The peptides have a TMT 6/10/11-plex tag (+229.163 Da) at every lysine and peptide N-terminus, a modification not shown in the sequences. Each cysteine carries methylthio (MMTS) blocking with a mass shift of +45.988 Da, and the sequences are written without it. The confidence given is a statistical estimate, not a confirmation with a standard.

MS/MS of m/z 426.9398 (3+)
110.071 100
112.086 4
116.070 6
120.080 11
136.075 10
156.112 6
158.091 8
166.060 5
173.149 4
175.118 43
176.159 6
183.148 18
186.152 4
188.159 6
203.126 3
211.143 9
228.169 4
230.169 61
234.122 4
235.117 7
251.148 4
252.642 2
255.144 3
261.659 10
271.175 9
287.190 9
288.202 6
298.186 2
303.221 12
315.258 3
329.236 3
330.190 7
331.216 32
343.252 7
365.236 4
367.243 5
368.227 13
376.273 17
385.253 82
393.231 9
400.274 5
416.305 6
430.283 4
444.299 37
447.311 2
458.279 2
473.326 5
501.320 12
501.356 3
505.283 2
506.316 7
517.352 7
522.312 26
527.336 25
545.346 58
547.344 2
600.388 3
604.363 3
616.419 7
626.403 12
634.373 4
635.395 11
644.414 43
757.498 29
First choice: TLTVLHPLR
Est. probability: 0.99
Mods: only the fixed ones; Formula: C56[13C]4H104N15[15N]O14; Calculated monoisotopic mass: 1277.8022 Da; Bond coverage: 8 of 8; Precursor neutral mass: 1277.798 Da; Order not fixed by the main ion series: none
Matched peaks: [(110.071, "H immonium"), (385.253, "y3"), (230.169, "cleaved tag"), (545.346, "b3"), (175.118, "y1"), (644.414, "b4"), (444.299, "b2"), (331.216, "b1"), (757.498, "b5"), (522.312, "y4"), (527.336, "b3-H2O"), (183.148, "internal PL-CO"), (368.227, "y3-NH3"), (303.221, "a1"), (626.403, "b4-H2O"), (635.395, "y5"), (261.659, "y4²⁺"), (211.143, "internal PL"), (271.175, "y2-NH3"), (158.091, "y1-NH3"), (616.419, "a4"), (235.117, "internal HP"), (517.352, "a3"), (288.202, "y2"), (416.305, "a2"), (367.243, "y3-H2O"), (251.148, "internal LH"), (112.086, "R-NH3 immonium"), (505.283, "y4-NH3")]

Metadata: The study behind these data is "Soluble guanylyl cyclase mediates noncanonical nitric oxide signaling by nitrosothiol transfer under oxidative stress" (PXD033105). The study's record names Mus musculus and Rattus norvegicus. Digestion was done with trypsin. The data come from Q Exactive HF.